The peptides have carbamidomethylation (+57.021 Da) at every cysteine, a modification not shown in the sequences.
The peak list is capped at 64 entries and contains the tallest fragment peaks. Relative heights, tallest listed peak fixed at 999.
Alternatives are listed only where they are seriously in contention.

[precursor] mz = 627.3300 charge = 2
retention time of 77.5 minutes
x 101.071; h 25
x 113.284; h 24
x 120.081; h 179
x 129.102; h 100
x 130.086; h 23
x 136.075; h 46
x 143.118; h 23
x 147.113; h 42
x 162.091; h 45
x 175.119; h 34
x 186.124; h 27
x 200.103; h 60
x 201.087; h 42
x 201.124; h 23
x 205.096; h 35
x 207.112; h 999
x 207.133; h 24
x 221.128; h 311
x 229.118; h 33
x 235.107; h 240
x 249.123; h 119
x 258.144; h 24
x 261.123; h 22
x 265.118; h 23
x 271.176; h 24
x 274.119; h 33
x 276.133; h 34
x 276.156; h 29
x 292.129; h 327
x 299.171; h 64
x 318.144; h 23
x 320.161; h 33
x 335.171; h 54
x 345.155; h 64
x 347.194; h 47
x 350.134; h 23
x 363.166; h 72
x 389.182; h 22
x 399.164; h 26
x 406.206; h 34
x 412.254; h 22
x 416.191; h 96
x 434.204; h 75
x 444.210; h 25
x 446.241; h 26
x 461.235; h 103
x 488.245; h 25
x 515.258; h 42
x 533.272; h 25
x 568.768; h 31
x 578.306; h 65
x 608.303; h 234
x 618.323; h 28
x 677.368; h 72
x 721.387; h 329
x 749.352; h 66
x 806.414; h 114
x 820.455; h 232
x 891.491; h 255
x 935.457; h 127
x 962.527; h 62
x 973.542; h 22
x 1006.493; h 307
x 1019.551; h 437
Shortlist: {"SFGAAVIFNAEK": 0.99}
Chemical formula: C58H88N14O17; Explained intensity: 72%; Backbone bonds with an ion: 10 of 11; Precursor neutral mass: 1252.645 Da
Peak identities: 120.081 (F immonium); 129.102 (y1-H2O); 130.086 (y1-NH3); 147.113 (y1); 200.103 (internal GAA); 201.087 (internal AE); 205.096 (internal FG); 207.112 (a2); 235.107 (b2); 258.144 (y2-H2O); 274.119 (b3-H2O); 276.133 (internal FGA); 276.156 (y2); 292.129 (b3); 299.171 (internal GAAV); 335.171 (a4); 345.155 (b4-H2O); 347.194 (y3); 363.166 (b4); 406.206 (a5); 416.191 (b5-H2O); 434.204 (b5); 444.210 (y4-NH3); 446.241 (internal IFNA); 461.235 (y4); 515.258 (b6-H2O); 533.272 (b6); 608.303 (y5); 618.323 (precursor-H2O++); 721.387 (y6); 820.455 (y7); 891.491 (y8); 962.527 (y9); 1019.551 (y10)

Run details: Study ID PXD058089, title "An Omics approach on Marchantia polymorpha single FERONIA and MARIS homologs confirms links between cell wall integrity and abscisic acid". The sample comes from Marchantia polymorpha. The sample was digested using trypsin. Spectra were acquired by HCD fragmentation; the instrument was Q Exactive Plus.